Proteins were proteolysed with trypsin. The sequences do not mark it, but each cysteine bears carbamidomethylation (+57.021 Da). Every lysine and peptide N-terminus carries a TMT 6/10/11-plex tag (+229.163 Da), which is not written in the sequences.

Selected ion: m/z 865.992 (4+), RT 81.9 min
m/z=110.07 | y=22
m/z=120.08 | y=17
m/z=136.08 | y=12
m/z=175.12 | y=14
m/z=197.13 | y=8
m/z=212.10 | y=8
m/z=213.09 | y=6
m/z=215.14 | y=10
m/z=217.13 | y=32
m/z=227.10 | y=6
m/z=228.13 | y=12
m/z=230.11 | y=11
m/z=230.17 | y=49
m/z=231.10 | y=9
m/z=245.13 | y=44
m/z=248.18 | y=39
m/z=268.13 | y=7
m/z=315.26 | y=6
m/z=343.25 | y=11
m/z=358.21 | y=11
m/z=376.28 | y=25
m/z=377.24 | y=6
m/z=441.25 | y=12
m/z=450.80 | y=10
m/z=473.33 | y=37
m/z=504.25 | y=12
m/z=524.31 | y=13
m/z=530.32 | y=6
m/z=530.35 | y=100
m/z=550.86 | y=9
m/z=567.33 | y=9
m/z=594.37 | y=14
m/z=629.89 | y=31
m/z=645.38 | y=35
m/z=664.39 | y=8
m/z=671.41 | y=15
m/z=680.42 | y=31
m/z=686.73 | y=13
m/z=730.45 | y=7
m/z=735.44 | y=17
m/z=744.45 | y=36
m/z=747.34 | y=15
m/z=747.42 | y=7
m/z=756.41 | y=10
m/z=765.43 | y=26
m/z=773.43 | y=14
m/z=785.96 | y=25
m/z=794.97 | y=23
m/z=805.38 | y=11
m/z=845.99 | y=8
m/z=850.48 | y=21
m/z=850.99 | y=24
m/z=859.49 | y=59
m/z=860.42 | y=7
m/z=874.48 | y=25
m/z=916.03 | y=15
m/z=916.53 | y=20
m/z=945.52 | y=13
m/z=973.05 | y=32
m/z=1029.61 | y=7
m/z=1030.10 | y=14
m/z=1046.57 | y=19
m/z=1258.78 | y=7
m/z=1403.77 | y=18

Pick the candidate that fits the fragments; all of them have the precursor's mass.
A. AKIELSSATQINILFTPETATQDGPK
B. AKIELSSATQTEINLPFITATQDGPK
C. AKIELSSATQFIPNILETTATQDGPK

B = AKIELSSATQTEINLPFITATQDGPK. Matched fragment ions of the b and y series: 15 for A, 20 for B and 15 for C.

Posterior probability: 99%
Identified fragments:
- y1+, 376.28
- y2+, 473.33
- y3+, 530.35
- y4+, 645.38
- y5+, 773.43
- y6+, 874.48
- y7+, 945.52
- y8+, 1046.57
- y11+, 1403.77
- b4++, 450.80
- b6++, 550.86
- b7++, 594.37
- b8+, 1258.78
- b8++, 629.89
- b9++, 680.42
- b10++, 744.45
- b11++, 794.97
- b12++, 859.49
- b13++, 916.03
- b14++, 973.05
- y5-NH3+, 756.41
- b9-H2O++, 671.41
- b10-H2O++, 735.44
- b11-H2O++, 785.96
- b12-H2O++, 850.48
- int. IT-H2O, 197.13
- int. TQ-H2O, 212.10
- int. TE-H2O, 213.09
- int. IT, 215.14
- int. PF-CO, 217.13
- int. IN, 228.13
- int. TQ, 230.11
- int. TE, 231.10
- int. PF, 245.13
- int. LPF, 358.21
- immonium F, 120.08
- tag ion, 230.17
- b12-H2O++ M+1, 850.99
- b13++ M+1, 916.53